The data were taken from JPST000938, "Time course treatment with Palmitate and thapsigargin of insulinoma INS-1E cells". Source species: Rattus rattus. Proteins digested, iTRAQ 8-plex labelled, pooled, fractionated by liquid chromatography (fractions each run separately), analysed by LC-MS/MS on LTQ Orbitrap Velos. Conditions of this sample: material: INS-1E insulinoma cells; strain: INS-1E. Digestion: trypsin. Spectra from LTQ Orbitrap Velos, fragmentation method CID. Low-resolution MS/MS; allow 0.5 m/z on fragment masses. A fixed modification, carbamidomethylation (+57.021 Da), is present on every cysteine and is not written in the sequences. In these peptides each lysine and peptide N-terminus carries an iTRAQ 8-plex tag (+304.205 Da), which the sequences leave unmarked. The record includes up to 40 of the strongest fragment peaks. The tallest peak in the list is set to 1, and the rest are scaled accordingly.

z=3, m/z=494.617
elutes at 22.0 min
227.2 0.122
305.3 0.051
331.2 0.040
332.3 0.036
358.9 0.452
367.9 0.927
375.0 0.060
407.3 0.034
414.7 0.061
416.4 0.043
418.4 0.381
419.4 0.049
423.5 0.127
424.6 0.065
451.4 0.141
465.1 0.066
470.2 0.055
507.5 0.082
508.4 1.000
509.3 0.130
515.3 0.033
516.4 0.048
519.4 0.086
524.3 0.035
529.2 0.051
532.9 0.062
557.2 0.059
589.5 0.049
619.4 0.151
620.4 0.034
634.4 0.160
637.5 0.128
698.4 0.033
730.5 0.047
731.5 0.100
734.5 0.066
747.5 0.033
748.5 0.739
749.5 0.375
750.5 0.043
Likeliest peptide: ITDNPEGK
Reliability: 0.99
Molecular formula: C50[13C]14H108N16[15N]2O21; Calculated monoisotopic mass: 1480.8347 Da; Intensity explained: 84%; Order not fixed by the main ion series: none
Peak assignments:
227.2 0.122 "?"
305.3 0.051 "?"
331.2 0.040 "?"
332.3 0.036 "?"
358.9 0.452 "y4-H2O 2+"
367.9 0.927 "y4 2+"
375.0 0.060 "?"
407.3 0.034 "?"
414.7 0.061 "?"
416.4 0.043 "?"
418.4 0.381 "b1"
419.4 0.049 "b1 13C"
423.5 0.127 "b5 2+"
424.6 0.065 "?"
451.4 0.141 "y1"
465.1 0.066 "?"
470.2 0.055 "?"
507.5 0.082 "b7-H2O 2+"
508.4 1.000 "y2"
509.3 0.130 "y2 13C"
515.3 0.033 "?"
516.4 0.048 "b7 2+"
519.4 0.086 "b2"
524.3 0.035 "?"
529.2 0.051 "?"
532.9 0.062 "y7 2+"
557.2 0.059 "?"
589.5 0.049 "?"
619.4 0.151 "y3-H2O"
620.4 0.034 "?"
634.4 0.160 "b3"
637.5 0.128 "y3"
698.4 0.033 "?"
730.5 0.047 "b4-H2O"
731.5 0.100 "b4-NH3"
734.5 0.066 "y4"
747.5 0.033 "?"
748.5 0.739 "b4"
749.5 0.375 "b4 13C"
750.5 0.043 "?"